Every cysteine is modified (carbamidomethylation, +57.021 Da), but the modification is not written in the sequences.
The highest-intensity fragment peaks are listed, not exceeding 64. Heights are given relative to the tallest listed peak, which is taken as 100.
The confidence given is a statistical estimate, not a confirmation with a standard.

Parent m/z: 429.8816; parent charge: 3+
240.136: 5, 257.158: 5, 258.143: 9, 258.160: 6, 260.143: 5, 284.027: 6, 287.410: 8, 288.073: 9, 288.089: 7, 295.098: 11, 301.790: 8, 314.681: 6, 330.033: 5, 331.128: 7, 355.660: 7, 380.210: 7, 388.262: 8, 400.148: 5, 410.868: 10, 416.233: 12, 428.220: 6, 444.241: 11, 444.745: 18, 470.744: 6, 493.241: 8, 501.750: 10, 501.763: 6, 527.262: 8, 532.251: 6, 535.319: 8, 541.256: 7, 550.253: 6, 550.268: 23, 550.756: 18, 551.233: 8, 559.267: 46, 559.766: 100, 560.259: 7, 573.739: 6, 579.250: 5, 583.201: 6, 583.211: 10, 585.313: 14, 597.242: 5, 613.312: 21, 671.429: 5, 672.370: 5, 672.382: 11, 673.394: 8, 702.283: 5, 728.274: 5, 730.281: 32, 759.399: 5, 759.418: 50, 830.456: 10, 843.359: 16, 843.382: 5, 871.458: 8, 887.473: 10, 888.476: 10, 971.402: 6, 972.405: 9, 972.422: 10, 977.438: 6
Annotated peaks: 258.14 [a3] | 380.21 [y6²⁺] | 388.26 [y3] | 444.24 [y8²⁺] | 493.24 [y9-NH3²⁺] | 501.75 [y9²⁺] | 535.32 [y4] | 550.27 [y10-H2O²⁺] | 550.76 [y10-NH3²⁺] | 559.27 [y10²⁺] | 672.38 [y5] | 759.42 [y6] | 830.46 [y7] | 887.47 [y8] | 888.48 [y8 M+1]
Peptide call: GIDDGASHFLQK
Confidence: confident
Modified residues: none
Chemical formula: C56H86N16O19
Calculated monoisotopic mass: 1286.6255 Da
Mass error: -2.0 ppm
Share of listed intensity explained: 33%
Backbone bonds with an ion: 8 of 11
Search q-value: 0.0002
Organism: Candidatus Lokiarchaeum
Neutral mass: 1286.623 Da
Residues the ladder does not order: G1-I2, L10-K12

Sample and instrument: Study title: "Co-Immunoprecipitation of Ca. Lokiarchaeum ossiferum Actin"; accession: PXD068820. The sample material stems from Candidatus Lokiarchaeum ossiferum. The sample was digested using trypsin. Analysis was carried out on timsTOF HT.